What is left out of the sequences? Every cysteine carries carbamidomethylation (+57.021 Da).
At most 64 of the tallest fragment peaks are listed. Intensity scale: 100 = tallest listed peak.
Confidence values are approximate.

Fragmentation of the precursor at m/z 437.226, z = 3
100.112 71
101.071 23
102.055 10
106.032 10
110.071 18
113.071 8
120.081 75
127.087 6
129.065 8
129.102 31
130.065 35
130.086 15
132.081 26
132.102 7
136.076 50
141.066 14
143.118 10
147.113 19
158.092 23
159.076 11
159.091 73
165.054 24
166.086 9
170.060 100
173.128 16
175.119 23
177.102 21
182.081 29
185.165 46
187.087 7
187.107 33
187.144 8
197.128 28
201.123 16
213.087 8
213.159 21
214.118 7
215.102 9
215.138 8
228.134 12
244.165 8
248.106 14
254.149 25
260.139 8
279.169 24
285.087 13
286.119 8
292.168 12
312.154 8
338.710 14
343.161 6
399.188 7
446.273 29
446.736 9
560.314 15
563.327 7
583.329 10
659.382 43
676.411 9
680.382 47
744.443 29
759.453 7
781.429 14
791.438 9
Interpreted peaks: y1 = 175.119, y4 = 446.273, y5 = 583.329, y5 2+ = 292.168, y6 = 680.382, y7 = 781.429, y1-NH3 = 158.092, y8-NH3 2+ = 446.736, Q immonium = 101.071, H immonium = 110.071, W immonium = 159.091
First choice: WDVQTPHGTIR
How sure: secure, 99%
PTMs: none
Explained intensity: 21%
Order not shown by the fragments: W1-Q4, G8-I10

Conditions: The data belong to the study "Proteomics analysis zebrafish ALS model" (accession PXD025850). The biological material was derived from Danio rerio. Proteomics of 6 day old zebrafish larvae comparing a stable C9orf72 knockdown line (C9-miR, synthetic miRNA) with wild-type siblings. The study asks how reduced C9orf72 function alters the larval proteome in an ALS/FTD model. Experimental condition: material: whole larvae; time: 6 days post fertilization. Digestion enzyme: trypsin. The mass spectrometer used for acquisition was Q Exactive.